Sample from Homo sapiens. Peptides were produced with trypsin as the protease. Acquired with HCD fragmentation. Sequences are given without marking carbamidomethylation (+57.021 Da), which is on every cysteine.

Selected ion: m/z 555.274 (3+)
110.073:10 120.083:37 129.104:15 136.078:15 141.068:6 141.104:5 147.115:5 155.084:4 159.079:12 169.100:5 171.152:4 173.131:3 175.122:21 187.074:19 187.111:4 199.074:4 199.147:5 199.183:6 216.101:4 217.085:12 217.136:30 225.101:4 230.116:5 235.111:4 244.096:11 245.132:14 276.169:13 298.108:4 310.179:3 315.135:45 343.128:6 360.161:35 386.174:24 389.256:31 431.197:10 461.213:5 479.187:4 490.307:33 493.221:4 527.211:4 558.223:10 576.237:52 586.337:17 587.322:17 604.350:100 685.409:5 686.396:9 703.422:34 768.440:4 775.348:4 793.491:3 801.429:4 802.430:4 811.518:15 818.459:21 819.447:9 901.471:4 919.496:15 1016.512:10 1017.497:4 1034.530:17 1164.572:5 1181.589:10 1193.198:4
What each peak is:
* 175.122 = y1 +R
* 276.169 = y2 +T
* 389.256 = y3 +L
* 490.307 = y4 +T
* 604.350 = y5 +N
* 703.422 = y6 +V
* 818.459 = y7 +D
* 919.496 = y8 +T
* 1034.530 = y9 +D
* 1181.589 = y10 +F
* 187.074 = b2 +AD
* 315.135 = b3 +Q
* 386.174 = b4 +A
* 586.337 = y5-H2O
* 587.322 = y5-NH3
* 685.409 = y6-H2O
* 686.396 = y6-NH3
* 801.429 = y7-NH3
* 1016.512 = y9-H2O
* 1017.497 = y9-NH3
* 1164.572 = y10-NH3
* 298.108 = b3-NH3
* 159.079 = a2
* 141.104 = int AP-CO
* 169.100 = int AP
* 199.074 = int DT-H2O
* 216.101 = int NT
* 217.085 = int DT
* 217.136 = int PF-CO
* 244.096 = int DQ
* 245.132 = int PF
* 360.161 = int PFD
* 431.197 = int APFD
* 461.213 = int PFDT
* 479.187 = int FDTD
* 576.237 = int PFDTD
* 120.083 = imm. F
* 802.430 = y7-NH3 M+1
Top hit: ADQAPFDTDVNTLTR - 99%
PTMs: none
Molecular formula: C70H110N20O27
Protein match: Fructose-1,6-bisphosphatase 1 (FBP1, P09467)
Residues: 2-16
Precursor neutral mass: 1662.800 Da
Residues whose order the peaks leave open: A1-D2